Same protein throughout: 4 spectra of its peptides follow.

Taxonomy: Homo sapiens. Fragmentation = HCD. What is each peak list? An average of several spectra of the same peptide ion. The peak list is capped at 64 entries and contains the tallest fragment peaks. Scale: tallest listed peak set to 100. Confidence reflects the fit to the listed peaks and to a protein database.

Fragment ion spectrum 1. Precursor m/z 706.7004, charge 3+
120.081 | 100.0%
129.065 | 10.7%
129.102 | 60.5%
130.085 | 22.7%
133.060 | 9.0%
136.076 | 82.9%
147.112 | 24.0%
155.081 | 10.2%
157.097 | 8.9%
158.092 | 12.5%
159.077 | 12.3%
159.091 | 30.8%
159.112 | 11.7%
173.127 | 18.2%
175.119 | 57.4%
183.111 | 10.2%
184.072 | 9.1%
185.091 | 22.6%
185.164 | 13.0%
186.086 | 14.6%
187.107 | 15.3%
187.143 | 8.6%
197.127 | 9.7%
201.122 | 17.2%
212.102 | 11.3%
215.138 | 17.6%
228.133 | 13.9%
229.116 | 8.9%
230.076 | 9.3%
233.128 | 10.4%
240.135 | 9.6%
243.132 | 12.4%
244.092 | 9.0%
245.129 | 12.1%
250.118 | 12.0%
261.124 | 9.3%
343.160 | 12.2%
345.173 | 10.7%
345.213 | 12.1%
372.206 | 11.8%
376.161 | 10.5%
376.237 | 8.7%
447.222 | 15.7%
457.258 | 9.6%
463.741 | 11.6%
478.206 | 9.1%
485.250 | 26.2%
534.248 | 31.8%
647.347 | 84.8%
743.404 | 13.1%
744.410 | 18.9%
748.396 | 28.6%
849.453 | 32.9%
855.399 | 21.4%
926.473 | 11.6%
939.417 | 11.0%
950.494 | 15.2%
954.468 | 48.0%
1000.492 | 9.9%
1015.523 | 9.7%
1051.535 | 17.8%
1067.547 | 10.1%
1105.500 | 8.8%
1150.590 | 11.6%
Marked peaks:
* 120.081 = imm(F)
* 158.092 = y1-NH3+
* 175.119 = y1+
* 243.132 = b4++
* 447.222 = internal TTPF
* 457.258 = a4+
* 485.250 = b4+
* 647.347 = y5+
* 748.396 = y6+
* 849.453 = y7+
* 855.399 = b8+
* 926.473 = a9+
* 950.494 = y8+
* 954.468 = b9+
* 1051.535 = y9+
* 1067.547 = b10+
* 1150.590 = b11-H2O+
Assignment: FSIHPDTGVITTTTPFLDR
Certainty: confident

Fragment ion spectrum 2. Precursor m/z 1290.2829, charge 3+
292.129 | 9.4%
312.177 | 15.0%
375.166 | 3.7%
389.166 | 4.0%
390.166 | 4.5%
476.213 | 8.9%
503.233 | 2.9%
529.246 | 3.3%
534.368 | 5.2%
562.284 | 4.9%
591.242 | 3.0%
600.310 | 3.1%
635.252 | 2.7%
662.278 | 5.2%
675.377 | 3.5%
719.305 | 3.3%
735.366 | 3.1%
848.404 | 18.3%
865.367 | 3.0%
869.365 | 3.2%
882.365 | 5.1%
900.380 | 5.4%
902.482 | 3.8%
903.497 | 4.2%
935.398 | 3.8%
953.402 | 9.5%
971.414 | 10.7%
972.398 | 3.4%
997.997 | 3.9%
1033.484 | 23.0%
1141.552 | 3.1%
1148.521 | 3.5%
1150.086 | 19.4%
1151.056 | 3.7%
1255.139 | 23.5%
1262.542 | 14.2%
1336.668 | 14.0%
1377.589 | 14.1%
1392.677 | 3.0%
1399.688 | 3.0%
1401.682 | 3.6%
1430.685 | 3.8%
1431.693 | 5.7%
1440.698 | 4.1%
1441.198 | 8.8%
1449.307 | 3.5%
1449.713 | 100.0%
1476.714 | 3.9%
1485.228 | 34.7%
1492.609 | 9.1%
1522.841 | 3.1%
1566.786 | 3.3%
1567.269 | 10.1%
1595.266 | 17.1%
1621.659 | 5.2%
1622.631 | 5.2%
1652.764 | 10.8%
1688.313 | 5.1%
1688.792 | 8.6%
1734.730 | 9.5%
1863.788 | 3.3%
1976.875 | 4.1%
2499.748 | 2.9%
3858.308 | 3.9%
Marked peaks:
* 292.129 = b3+
* 312.177 = y2+
* 375.166 = b4-H2O+
* 389.166 = internal TTAD
* 390.166 = internal PEY
* 476.213 = b5-H2O+
* 534.368 = internal PLPLI
* 600.310 = internal PEYPL
* 662.278 = b7-H2O+
* 719.305 = b8-H2O+
* 848.404 = y6+
* 882.365 = b9-H2O+
* 900.380 = b9+
* 953.402 = b10-H2O+
* 971.414 = b10+
* 1033.484 = y8+
* 1141.552 = y19-NH3++
* 1148.521 = y9+
* 1150.086 = y19++
* 1255.139 = y21++
* 1262.542 = y10+
* 1336.668 = y22++
* 1377.589 = y11+
* 1392.677 = y23-NH3++
* 1440.698 = y24-H2O++
* 1441.198 = y24-NH3++
* 1449.713 = y24++
* 1476.714 = y25-NH3++
* 1485.228 = y25++
* 1492.609 = y12+
* 1566.786 = y26++
* 1567.269 = y26++ M+1
* 1595.266 = y27++
* 1621.659 = y13+
* 1652.764 = y28++
* 1688.313 = y29++
* 1688.792 = y29++ M+1
* 1734.730 = y14+
Assignment: GYATTADGYAPEYPLPLIIKIEDDNDNAPYFEHR
Certainty: confident

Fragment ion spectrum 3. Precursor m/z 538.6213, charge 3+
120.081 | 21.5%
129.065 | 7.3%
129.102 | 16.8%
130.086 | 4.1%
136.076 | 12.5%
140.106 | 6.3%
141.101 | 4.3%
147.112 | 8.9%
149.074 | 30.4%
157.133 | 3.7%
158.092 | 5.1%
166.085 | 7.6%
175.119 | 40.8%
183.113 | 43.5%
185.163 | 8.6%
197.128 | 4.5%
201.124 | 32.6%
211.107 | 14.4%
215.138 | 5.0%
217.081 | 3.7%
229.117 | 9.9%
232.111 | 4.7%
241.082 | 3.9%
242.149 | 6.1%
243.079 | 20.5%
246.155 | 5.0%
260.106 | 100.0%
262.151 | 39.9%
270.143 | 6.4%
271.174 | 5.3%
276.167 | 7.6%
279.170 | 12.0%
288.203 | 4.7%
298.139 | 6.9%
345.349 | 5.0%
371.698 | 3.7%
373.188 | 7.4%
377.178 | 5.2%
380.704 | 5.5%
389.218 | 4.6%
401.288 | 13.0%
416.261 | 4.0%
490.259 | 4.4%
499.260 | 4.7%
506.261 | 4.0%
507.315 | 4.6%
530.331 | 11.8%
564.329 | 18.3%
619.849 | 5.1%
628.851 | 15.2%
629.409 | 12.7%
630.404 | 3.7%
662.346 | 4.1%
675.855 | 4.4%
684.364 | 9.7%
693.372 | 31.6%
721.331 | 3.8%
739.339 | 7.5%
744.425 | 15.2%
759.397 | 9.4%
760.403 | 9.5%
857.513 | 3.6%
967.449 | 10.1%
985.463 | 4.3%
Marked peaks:
* 158.092 = y1-NH3+
* 175.119 = y1+
* 201.124 = a2+
* 211.107 = b2-H2O+
* 229.117 = b2+
* 271.174 = y2-NH3+
* 288.203 = y2+
* 401.288 = y3+
* 499.260 = internal NRID
* 507.315 = y8++
* 530.331 = y4+
* 564.329 = y9++
* 619.849 = y10-H2O++
* 628.851 = y10++
* 684.364 = y11-H2O++
* 693.372 = y11++
* 739.339 = b6-H2O+
* 744.425 = y6+
* 857.513 = y7+
* 967.449 = b8-H2O+
* 985.463 = b8+
Assignment: EVEENRIDVEILR
Certainty: confident

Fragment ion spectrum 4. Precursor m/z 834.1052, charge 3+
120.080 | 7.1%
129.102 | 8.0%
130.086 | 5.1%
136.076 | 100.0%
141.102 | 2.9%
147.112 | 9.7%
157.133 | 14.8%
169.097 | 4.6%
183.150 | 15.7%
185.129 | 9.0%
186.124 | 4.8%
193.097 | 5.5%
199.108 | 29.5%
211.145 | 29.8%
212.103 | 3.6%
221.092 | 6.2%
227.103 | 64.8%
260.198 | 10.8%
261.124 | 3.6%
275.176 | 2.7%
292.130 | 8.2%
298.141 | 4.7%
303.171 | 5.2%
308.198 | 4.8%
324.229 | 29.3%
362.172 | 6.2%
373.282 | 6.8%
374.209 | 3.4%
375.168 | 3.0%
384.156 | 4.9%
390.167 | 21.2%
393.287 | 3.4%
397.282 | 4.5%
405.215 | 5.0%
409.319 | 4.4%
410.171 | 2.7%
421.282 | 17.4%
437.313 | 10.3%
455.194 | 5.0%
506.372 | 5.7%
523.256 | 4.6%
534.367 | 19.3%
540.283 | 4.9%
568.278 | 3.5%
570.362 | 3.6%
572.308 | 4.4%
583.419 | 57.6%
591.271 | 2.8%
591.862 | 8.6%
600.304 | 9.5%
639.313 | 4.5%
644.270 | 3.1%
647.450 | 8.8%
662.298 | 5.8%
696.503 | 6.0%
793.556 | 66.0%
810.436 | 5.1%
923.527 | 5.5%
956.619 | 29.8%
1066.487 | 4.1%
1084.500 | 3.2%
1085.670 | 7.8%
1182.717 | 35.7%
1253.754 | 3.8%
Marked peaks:
* 129.102 = y1-H2O+
* 130.086 = y1-NH3+
* 136.076 = imm(Y)
* 141.102 = internal AP-CO
* 147.112 = y1+
* 157.133 = a2+
* 169.097 = internal AP
* 183.150 = internal PL-CO
* 185.129 = b2+
* 193.097 = internal YG-CO
* 199.108 = internal PE-CO
* 211.145 = internal PL
* 221.092 = internal YG
* 227.103 = internal PE
* 260.198 = y2+
* 261.124 = internal YP
* 292.130 = internal GYA
* 298.141 = internal APE
* 308.198 = internal PLP
* 324.229 = internal LPL
* 373.282 = y3+
* 374.209 = internal YPL
* 384.156 = internal YGY
* 390.167 = internal PEY
* 397.282 = y7++
* 405.215 = b4+
* 421.282 = internal PLPL
* 437.313 = internal LPLI
* 455.194 = internal YGYA
* 534.367 = internal PLPLI
* 540.283 = a5+
* 568.278 = b5+
* 583.419 = y5+
* 591.862 = y10++
* 600.304 = internal PEYPL
* 639.313 = b6+
* 647.450 = internal PLPLII
* 696.503 = y6+
* 793.556 = y7+
* 810.436 = y22+++
* 956.619 = y8+
* 1066.487 = b11-H2O+
* 1084.500 = b11+
* 1085.670 = y9+
* 1182.717 = y10+
* 1253.754 = y11+
Assignment: ALYGYATTADGYAPEYPLPLIIK
Certainty: confident

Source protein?
Desmocollin-1 (DSC1, Q08554).

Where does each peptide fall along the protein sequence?
ALYGYATTADGYAPEYPLPLIIK (209-231), GYATTADGYAPEYPLPLIIKIEDDNDNAPYFEHR (212-245), FSIHPDTGVITTTTPFLDR (294-312), EVEENRIDVEILR (362-374).

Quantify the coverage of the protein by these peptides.
Covered: 69 of 894 residues = 8%.